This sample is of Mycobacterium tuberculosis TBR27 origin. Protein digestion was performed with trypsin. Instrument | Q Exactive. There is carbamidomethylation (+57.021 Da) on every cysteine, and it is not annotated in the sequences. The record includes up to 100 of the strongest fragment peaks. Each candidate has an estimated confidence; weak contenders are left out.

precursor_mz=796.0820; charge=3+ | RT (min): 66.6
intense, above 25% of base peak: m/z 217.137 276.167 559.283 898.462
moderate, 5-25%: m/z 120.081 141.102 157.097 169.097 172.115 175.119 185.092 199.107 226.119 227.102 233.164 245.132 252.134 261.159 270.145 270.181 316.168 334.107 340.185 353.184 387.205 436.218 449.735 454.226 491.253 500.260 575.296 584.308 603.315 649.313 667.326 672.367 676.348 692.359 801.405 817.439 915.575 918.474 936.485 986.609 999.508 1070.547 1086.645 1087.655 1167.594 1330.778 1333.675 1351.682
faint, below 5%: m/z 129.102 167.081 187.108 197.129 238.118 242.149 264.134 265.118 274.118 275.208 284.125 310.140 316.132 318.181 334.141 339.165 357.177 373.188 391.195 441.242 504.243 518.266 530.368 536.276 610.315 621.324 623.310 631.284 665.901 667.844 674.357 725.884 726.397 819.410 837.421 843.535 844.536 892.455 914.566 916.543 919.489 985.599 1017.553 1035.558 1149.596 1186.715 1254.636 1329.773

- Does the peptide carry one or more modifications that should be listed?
  No, there is none to report.

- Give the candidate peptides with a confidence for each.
  MIASTYLGVVPSPATPELPADTR
Certainty: 99%

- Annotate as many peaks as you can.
  898.46 y8, 276.17 y2, 559.28 y5, 217.14 a2, 270.15 internal PAT, 672.37 y6, 169.10 internal PA, 1351.68 y13, 227.10 internal PE, 999.51 y9, 575.30 y11-H2O++, 449.74 y8++, 1167.59 y11, 185.09 internal PS, 584.31 y11++, 801.41 y7, 491.25 y9-H2O++, 245.13 b2, 353.18 internal PSPA, 252.13 internal PAT-H2O, 340.19 internal PEL, 316.17 b3, 157.10 internal GV, 454.23 internal PSPAT, 1333.68 y13-H2O, 936.49 b9, 199.11 internal TP, 676.35 y13++, 1070.55 y10, 141.10 internal PA-CO, 500.26 y9++, 918.47 b9-H2O, 270.18 internal LGV, 175.12 y1, 1017.55 b10-H2O, 725.88 y14++, 129.10 internal GV-CO, 837.42 b8, 1254.64 y12, 819.41 b8-H2O, 623.31 internal PELPAD, 726.40 y14++ isotope, 167.08 internal PS-H2O, 373.19 y3-H2O, 265.12 internal TY, 284.13 internal PAD, 504.24 b5, 197.13 internal VP, 357.18 internal SPAT, 919.49 b9-H2O isotope, 1035.56 b10, 391.20 y3, 1149.60 y11-H2O

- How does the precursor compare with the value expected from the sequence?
  Computed m/z 796.0823, giving -0.3 ppm error.